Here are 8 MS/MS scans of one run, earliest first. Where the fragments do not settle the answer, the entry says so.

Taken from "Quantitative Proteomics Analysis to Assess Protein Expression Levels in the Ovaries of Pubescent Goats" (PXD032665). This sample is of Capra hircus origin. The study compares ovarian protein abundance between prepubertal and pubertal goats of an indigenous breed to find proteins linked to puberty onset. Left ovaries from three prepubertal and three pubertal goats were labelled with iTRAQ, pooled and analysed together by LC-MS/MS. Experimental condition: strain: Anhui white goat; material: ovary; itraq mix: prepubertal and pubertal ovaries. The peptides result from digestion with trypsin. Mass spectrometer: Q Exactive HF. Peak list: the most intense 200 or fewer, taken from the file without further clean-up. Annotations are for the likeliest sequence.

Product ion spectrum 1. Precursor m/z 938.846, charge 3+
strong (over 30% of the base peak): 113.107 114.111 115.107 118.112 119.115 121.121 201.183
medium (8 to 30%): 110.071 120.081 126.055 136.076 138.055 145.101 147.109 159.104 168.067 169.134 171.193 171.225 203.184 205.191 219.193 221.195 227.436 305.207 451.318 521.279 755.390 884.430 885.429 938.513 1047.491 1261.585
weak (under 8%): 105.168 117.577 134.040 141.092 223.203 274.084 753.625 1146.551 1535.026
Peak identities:
m/z 451.318: y1 +K[+304.2054]
m/z 521.279: b2 +[+304.2054]-TD
m/z 755.390: b4 +SF
m/z 884.430: b5 +E
m/z 1047.491: b6 +Y
m/z 1146.551: b7 +V
m/z 1261.585: b8 +D
m/z 938.513: parent+++
m/z 136.076: imm Y
m/z 113.107: tag reporter
m/z 114.111: tag reporter
m/z 115.107: tag reporter
m/z 118.112: tag reporter
m/z 119.115: tag reporter
m/z 121.121: tag reporter
m/z 885.429: b5 isotope
Top candidate: [+304.2054]-TDSFEYVDPVDGTVTK[+304.2054]K[+304.2054] as its M+1 isotope (prob. 90%)

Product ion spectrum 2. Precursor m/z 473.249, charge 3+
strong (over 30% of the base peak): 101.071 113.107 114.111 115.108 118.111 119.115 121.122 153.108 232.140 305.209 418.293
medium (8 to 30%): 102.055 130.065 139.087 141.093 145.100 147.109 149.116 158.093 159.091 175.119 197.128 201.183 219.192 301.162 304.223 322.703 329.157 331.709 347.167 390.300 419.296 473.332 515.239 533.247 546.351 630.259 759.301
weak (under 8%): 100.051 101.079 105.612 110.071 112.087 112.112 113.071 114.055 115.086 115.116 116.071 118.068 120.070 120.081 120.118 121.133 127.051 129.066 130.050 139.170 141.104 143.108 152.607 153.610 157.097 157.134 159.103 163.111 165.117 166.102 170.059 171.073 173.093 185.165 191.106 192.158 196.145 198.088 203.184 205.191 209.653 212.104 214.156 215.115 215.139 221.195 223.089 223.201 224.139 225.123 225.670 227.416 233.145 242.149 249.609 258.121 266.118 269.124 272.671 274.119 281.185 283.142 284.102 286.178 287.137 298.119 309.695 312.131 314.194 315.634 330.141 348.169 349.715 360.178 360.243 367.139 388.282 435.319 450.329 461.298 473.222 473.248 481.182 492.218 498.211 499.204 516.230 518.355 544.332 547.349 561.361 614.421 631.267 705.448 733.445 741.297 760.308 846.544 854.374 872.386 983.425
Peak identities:
m/z 175.119: y1 +R
m/z 232.140: y2 +G
m/z 329.157: y3 +N[-17.0265]
m/z 515.239: y4 +W
m/z 258.121: y4++
m/z 630.259: y5 +D
m/z 315.634: y5++
m/z 759.301: y6 +E
m/z 872.386: y7 +L
m/z 418.293: b1 +[+304.2054]-I
m/z 546.351: b2 +Q
m/z 158.093: y1-NH3
m/z 215.115: y2-NH3
m/z 312.131: y3-NH3
m/z 498.211: y4-NH3
m/z 249.609: y4-NH3++
m/z 741.297: y6-H2O
m/z 854.374: y7-H2O
m/z 983.425: y8-NH3
m/z 492.218: y8-NH3++
m/z 390.300: a1
m/z 518.355: a2
m/z 473.248: parent+++
m/z 101.071: imm Q
m/z 102.055: imm E
m/z 112.087: imm R-NH3
m/z 159.091: imm W
m/z 305.209: cleaved tag
m/z 113.107: tag reporter
m/z 114.111: tag reporter
m/z 115.108: tag reporter
m/z 115.116: tag reporter
m/z 118.111: tag reporter
m/z 119.115: tag reporter
m/z 120.118: tag reporter
m/z 121.122: tag reporter
m/z 233.145: y2 isotope
m/z 419.296: b1 isotope
m/z 547.349: b2 isotope
m/z 631.267: y5 isotope
m/z 760.308: y6 isotope
Top candidate: [+304.2054]-IQLEDWN[-17.0265]GR (prob. 75%)

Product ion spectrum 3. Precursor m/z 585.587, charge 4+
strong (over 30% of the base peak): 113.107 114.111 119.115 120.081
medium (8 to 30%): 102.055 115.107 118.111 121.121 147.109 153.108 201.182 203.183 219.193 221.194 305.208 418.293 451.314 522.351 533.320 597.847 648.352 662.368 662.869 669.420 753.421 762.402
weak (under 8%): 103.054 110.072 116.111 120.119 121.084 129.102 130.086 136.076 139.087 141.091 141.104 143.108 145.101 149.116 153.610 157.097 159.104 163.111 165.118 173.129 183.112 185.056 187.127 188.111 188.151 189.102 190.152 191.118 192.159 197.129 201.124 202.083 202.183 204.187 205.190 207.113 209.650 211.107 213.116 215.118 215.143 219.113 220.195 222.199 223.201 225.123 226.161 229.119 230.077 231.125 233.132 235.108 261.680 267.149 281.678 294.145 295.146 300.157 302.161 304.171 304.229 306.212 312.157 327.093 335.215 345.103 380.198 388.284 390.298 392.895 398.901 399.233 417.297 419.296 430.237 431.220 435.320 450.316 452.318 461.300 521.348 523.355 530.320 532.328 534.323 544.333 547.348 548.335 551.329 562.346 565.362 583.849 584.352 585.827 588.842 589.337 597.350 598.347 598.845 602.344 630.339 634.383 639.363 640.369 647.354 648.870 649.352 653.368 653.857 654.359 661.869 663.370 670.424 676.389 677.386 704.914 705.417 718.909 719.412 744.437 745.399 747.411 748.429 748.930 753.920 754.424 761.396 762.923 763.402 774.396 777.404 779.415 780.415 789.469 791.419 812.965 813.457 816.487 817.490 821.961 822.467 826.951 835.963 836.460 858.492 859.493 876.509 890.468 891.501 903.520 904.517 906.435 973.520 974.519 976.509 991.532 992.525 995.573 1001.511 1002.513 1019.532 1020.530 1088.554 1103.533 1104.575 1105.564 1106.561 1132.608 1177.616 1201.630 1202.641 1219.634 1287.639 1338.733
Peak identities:
m/z 451.314: y1 +K[+304.2054]
m/z 226.161: y1++
m/z 522.351: y2 +A
m/z 261.680: y2++
m/z 669.420: y3 +F
m/z 335.215: y3++
m/z 816.487: y4 +F
m/z 903.520: y5 +S
m/z 789.469: y8++ +K[+304.2054]EL
m/z 418.293: b1 +[+304.2054]-L
m/z 533.320: b2 +D
m/z 648.352: b3 +N[+0.9840]
m/z 597.847: b5++ +NK[+304.2054]
m/z 662.368: b6++ +E
m/z 718.909: b7++ +L
m/z 835.963: b9++ +SF
m/z 630.339: b3-H2O
m/z 588.842: b5-H2O++
m/z 653.368: b6-H2O++
m/z 653.857: b6-NH3++
m/z 753.421: b8-H2O++
m/z 826.951: b9-H2O++
m/z 390.298: a1
m/z 173.129: LS-CO internal
m/z 183.112: LS-H2O internal
m/z 191.118: FA-CO internal
m/z 201.124: LS internal
m/z 202.083: N[+0.9840]N-CO internal
m/z 207.113: SF-CO internal
m/z 219.113: FA internal
m/z 230.077: N[+0.9840]N internal
m/z 235.108: SF internal
m/z 345.103: DN[+0.9840]N internal
m/z 544.333: K[+304.2054]E-H2O internal
m/z 547.348: NK[+304.2054] internal
m/z 562.346: K[+304.2054]E internal
m/z 676.389: NK[+304.2054]E internal
m/z 777.404: DN[+0.9840]NK[+304.2054] internal
m/z 791.419: N[+0.9840]NK[+304.2054]E internal
m/z 102.055: imm E
m/z 305.208: cleaved tag
m/z 113.107: tag reporter
m/z 114.111: tag reporter
m/z 115.107: tag reporter
m/z 116.111: tag reporter
m/z 118.111: tag reporter
m/z 119.115: tag reporter
m/z 120.119: tag reporter
m/z 121.121: tag reporter
m/z 306.212: cleaved tag isotope
m/z 419.296: b1 isotope
m/z 452.318: y1 isotope
m/z 523.355: y2 isotope
m/z 534.323: b2 isotope
m/z 598.347: b5++ isotope
m/z 598.845: b5++ 2nd isotope
m/z 649.352: b3 isotope
m/z 654.359: b6-NH3++ isotope
m/z 662.869: b6++ isotope
m/z 663.370: b6++ 2nd isotope
m/z 670.424: y3 isotope
m/z 677.386: NK[+304.2054]E internal isotope
m/z 719.412: b7++ isotope
m/z 753.920: b8-H2O++ isotope
m/z 754.424: b8-H2O++ 2nd isotope
m/z 817.490: y4 isotope
m/z 836.460: b9++ isotope
m/z 904.517: y5 isotope
Top candidate: [+304.2054]-LDN[+0.9840]NK[+304.2054]ELSFFAK[+304.2054] (prob. 90%); else [+304.2054]-LDNN[+0.9840]K[+304.2054]ELSFFAK[+304.2054] (prob. 10%)

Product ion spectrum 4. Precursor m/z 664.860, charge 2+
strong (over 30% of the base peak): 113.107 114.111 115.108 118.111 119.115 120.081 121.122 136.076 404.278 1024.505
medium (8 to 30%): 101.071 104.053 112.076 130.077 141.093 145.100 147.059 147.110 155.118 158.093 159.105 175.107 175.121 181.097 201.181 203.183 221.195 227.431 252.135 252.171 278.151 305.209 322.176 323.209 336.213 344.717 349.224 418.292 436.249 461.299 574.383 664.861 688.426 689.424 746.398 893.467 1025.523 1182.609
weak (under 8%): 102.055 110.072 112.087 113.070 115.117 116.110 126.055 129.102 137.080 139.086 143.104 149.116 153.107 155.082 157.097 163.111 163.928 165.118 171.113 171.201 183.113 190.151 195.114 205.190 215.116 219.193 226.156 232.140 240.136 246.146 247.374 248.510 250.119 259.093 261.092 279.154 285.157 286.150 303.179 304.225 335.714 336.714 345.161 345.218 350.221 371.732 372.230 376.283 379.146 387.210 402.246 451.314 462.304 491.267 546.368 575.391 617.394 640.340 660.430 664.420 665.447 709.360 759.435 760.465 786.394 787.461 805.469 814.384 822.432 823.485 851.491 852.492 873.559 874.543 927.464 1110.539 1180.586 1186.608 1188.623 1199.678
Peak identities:
m/z 175.121: y1 +R
m/z 232.140: y2 +G
m/z 303.179: y3 +A
m/z 402.246: y4 +V
m/z 746.398: y7 +GC[+71.0371]L
m/z 893.467: y8 +F
m/z 436.249: b1 +[+304.2054]-M
m/z 640.340: b3 +FG
m/z 814.384: b4 +C[+71.0371]
m/z 927.464: b5 +L
m/z 158.093: y1-NH3
m/z 215.116: y2-NH3
m/z 286.150: y3-NH3
m/z 786.394: a4
m/z 664.861: parent++
m/z 104.053: imm M
m/z 112.087: imm R-NH3
m/z 113.107: tag reporter
m/z 114.111: tag reporter
m/z 115.108: tag reporter
m/z 115.117: tag reporter
m/z 116.110: tag reporter
m/z 118.111: tag reporter
m/z 119.115: tag reporter
m/z 121.122: tag reporter
Top candidate: [+304.2054]-MFGC[+71.0371]LVAGR (prob. 40%)

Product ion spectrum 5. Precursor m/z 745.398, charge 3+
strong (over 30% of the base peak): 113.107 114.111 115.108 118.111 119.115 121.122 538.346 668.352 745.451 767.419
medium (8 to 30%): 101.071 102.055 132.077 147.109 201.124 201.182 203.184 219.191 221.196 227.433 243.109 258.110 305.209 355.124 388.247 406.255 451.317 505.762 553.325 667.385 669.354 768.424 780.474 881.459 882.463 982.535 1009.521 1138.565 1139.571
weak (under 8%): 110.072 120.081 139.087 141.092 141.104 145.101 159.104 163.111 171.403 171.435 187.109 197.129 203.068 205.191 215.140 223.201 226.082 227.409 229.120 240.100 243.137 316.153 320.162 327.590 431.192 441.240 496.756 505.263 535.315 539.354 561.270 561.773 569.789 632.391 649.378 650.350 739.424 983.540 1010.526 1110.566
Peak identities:
m/z 451.317: y1 +K[+304.2054]
m/z 538.346: y2 +S
m/z 667.385: y3 +E
m/z 780.474: y4 +L
m/z 982.535: y6 +SD
m/z 406.255: b1 +[+304.2054]-T
m/z 553.325: b2 +F
m/z 668.352: b3 +D
m/z 767.419: b4 +V
m/z 881.459: b5 +N
m/z 1009.521: b6 +Q
m/z 1138.565: b7 +E
m/z 649.378: y3-H2O
m/z 535.315: b2-H2O
m/z 650.350: b3-H2O
m/z 739.424: a4
m/z 1110.566: a7
m/z 201.124: IS internal
m/z 243.109: NQ internal
m/z 101.071: imm Q
m/z 102.055: imm E
m/z 305.209: cleaved tag
m/z 113.107: tag reporter
m/z 114.111: tag reporter
m/z 115.108: tag reporter
m/z 118.111: tag reporter
m/z 119.115: tag reporter
m/z 121.122: tag reporter
m/z 539.354: y2 isotope
m/z 669.354: b3 isotope
m/z 768.424: b4 isotope
m/z 882.463: b5 isotope
m/z 983.540: y6 isotope
m/z 1010.526: b6 isotope
m/z 1139.571: b7 isotope
Top candidate: [+304.2054]-TFDVNQEISDLESK[+304.2054] as its M+1 isotope (prob. 99%)

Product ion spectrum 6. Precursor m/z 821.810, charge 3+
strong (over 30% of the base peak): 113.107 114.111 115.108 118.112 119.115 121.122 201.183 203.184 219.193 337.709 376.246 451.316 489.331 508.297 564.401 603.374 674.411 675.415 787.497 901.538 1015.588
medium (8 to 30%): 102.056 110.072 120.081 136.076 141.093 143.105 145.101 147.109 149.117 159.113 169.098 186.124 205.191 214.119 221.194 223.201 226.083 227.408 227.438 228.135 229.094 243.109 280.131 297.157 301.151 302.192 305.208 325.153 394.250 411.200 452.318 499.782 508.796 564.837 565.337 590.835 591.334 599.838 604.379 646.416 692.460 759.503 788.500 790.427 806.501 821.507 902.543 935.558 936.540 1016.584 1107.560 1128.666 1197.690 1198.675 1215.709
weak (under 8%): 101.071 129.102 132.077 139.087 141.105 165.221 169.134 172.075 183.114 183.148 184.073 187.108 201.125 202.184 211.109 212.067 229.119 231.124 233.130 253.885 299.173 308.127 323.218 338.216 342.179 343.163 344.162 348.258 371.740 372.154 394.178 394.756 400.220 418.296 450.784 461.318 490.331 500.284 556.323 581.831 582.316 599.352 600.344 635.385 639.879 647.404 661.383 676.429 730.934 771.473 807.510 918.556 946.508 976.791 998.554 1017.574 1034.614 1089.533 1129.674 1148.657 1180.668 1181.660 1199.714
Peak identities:
m/z 451.316: y1 +K[+304.2054]
m/z 564.401: y2 +I
m/z 692.460: y3 +Q
m/z 806.501: y4 +N
m/z 1034.614: y6 +VE
m/z 1148.657: y7 +N
m/z 376.246: b1 +[+304.2054]-A
m/z 489.331: b2 +L
m/z 603.374: b3 +N
m/z 674.411: b4 +A
m/z 787.497: b5 +L
m/z 901.538: b6 +N
m/z 1015.588: b7 +N
m/z 1128.666: b8 +L
m/z 1215.709: b9 +S
m/z 338.216: y3-NH3++
m/z 1017.574: y6-NH3
m/z 998.554: b7-NH3
m/z 1197.690: b9-H2O
m/z 1198.675: b9-NH3
m/z 348.258: a1
m/z 646.416: a4
m/z 759.503: a5
m/z 159.113: SV-CO internal
m/z 169.098: SV-H2O internal
m/z 183.114: LS-H2O internal
m/z 186.124: VN-CO internal
m/z 187.108: SV internal
m/z 201.125: LS internal
m/z 211.109: VE-H2O internal
m/z 214.119: VN internal
m/z 228.135: LN internal
m/z 229.094: NN internal
m/z 229.119: VE internal
m/z 243.109: NQ internal
m/z 299.173: LNA internal
m/z 301.151: SVN internal
m/z 342.179: LNN internal
m/z 343.163: NVE internal
m/z 372.154: ENQ internal
m/z 400.220: SVNV internal
m/z 101.071: imm Q
m/z 102.056: imm E
m/z 113.107: tag reporter
m/z 114.111: tag reporter
m/z 115.108: tag reporter
m/z 118.112: tag reporter
m/z 119.115: tag reporter
m/z 121.122: tag reporter
m/z 452.318: y1 isotope
m/z 490.331: b2 isotope
m/z 604.379: b3 isotope
m/z 675.415: b4 isotope
m/z 788.500: b5 isotope
m/z 807.510: y4 isotope
m/z 902.543: b6 isotope
m/z 1016.584: b7 isotope
m/z 1129.674: b8 isotope
Top candidate: [+304.2054]-ALNALNNLSVNVENQIK[+304.2054] as its M+1 isotope (prob. 99%)

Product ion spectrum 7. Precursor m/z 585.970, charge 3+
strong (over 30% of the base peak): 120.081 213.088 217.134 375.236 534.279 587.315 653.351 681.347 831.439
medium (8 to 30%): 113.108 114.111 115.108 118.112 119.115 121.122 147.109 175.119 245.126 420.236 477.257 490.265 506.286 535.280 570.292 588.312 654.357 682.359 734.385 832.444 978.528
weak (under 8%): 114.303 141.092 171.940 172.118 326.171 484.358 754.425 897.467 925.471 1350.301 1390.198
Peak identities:
m/z 175.119: y1 +R
m/z 375.236: y3 +IS
m/z 490.265: y4 +D
m/z 734.385: y6 +FP
m/z 831.439: y7 +P
m/z 420.236: b1 +[+304.2054]-N[+0.9840]
m/z 477.257: b2 +G
m/z 534.279: b3 +G
m/z 681.347: b4 +F
m/z 925.471: b6 +PF
m/z 245.126: y2-NH3
m/z 570.292: y5-NH3
m/z 506.286: a3
m/z 213.088: PD internal
m/z 326.171: PDI internal
m/z 113.108: tag reporter
m/z 114.111: tag reporter
m/z 115.108: tag reporter
m/z 118.112: tag reporter
m/z 119.115: tag reporter
m/z 121.122: tag reporter
m/z 535.280: b3 isotope
m/z 832.444: y7 isotope
Top candidate: [+304.2054]-N[+0.9840]GGFPFPFPDISR (prob. 99%)

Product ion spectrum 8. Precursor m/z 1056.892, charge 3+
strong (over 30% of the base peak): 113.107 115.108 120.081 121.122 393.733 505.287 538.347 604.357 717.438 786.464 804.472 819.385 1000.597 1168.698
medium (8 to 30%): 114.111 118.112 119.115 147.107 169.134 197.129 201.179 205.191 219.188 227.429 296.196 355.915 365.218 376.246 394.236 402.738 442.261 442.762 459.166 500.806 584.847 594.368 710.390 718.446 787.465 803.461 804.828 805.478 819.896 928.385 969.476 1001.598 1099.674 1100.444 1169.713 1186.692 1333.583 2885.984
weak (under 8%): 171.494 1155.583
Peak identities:
m/z 538.347: y2 +SK[+304.2054]
m/z 710.390: y4 +GN[+0.9840]
m/z 376.246: b1 +[+304.2054]-A
m/z 505.287: b2 +E
m/z 604.357: b3 +V
m/z 717.438: b4 +L
m/z 804.472: b5 +S
m/z 1000.597: b7 +PV
m/z 1099.674: b8 +V
m/z 1186.692: b9 +S
m/z 786.464: b5-H2O
m/z 1168.698: b9-H2O
m/z 169.134: PV-CO internal
m/z 197.129: PV internal
m/z 296.196: PVV internal
m/z 459.166: PC[+57.0215]NS internal
m/z 113.107: tag reporter
m/z 114.111: tag reporter
m/z 115.108: tag reporter
m/z 118.112: tag reporter
m/z 119.115: tag reporter
m/z 121.122: tag reporter
m/z 718.446: b4 isotope
m/z 787.465: b5-H2O isotope
m/z 805.478: b5 isotope
m/z 1001.598: b7 isotope
Top candidate: [+304.2054]-AEVLSPVVSVFVPPC[+57.0215]NSLSGNGN[+0.9840]SK[+304.2054] as its M+1 isotope (prob. 60%); else [+304.2054]-AEVLSPVVSVFVPPC[+57.0215]NSLSGN[+0.9840]GNSK[+304.2054] as its M+1 isotope (prob. 20%); else [+304.2054]-AEVLSPVVSVFVPPC[+57.0215]N[+0.9840]SLSGNGNSK[+304.2054] as its M+1 isotope (prob. 5%)